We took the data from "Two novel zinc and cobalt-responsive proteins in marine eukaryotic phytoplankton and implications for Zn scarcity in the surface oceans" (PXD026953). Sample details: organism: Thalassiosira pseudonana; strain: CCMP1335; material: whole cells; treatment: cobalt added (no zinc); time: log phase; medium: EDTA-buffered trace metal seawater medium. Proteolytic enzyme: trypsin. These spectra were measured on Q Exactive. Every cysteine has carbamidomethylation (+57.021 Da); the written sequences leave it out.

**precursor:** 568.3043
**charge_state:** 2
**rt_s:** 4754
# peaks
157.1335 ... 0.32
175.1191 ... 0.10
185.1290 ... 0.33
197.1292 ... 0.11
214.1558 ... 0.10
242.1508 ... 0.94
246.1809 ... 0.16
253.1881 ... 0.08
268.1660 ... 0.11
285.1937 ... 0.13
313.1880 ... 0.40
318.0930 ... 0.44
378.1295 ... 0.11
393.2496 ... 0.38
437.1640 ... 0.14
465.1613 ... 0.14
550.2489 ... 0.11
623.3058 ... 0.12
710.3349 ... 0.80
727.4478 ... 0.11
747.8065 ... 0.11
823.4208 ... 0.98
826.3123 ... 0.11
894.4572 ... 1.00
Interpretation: AGIALSDDFVK - 0.99
Theoretical neutral mass: 1134.5921 Da
Error: +1.7 ppm
Explained intensity: 87%
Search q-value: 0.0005
Annotated peaks:
y(2)	246.1809
y(3)	393.2496
y(5)	623.3058
y(6)	710.3349
y(7)	823.4208
y(8)	894.4572
b(3)	242.1508
b(4)	313.1880
a(3)	214.1558
a(4)	285.1937
internal IA-CO	157.1335
internal IA	185.1290
internal SDD	318.0930
internal DDF	378.1295
internal SDDF	465.1613